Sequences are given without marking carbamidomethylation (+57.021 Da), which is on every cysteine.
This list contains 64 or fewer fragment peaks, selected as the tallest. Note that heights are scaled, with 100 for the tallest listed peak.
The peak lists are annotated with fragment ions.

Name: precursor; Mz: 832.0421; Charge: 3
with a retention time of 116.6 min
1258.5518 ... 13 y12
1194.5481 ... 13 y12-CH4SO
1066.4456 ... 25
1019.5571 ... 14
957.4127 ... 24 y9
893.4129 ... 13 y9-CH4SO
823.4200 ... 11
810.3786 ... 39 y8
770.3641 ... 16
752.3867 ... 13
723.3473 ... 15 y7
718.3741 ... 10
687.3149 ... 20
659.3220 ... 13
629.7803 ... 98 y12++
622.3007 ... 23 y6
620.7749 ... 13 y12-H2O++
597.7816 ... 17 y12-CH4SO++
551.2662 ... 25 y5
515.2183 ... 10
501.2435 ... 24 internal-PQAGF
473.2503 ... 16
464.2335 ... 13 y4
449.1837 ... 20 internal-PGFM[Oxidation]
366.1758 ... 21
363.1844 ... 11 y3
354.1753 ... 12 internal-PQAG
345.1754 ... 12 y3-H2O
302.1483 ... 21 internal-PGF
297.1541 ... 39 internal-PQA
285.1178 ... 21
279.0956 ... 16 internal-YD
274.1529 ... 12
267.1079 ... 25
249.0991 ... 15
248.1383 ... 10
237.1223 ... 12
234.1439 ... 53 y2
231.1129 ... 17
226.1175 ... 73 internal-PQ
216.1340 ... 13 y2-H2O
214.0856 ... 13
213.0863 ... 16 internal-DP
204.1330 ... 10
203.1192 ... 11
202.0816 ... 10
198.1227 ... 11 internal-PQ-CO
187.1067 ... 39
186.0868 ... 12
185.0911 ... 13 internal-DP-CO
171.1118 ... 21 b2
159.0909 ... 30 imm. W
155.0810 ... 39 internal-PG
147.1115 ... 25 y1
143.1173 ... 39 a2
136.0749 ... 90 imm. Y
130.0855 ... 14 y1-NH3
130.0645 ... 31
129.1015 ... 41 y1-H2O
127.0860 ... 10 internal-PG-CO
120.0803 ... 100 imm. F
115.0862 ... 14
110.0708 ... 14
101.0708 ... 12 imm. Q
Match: AVPQAGFWTYDPGFM[Oxidation]STASTESK
Confidence: confident, 99%
Modifications: oxidation on M15 | Molecular formula: C112H160N26O37S | Explained intensity: 71% | Precursor neutral mass: 2493.104 Da | Residues the ladder does not order: A1-V2, P3-D11, P12-F14

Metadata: Protease: trypsin. Acquisition: HCD on Q Exactive.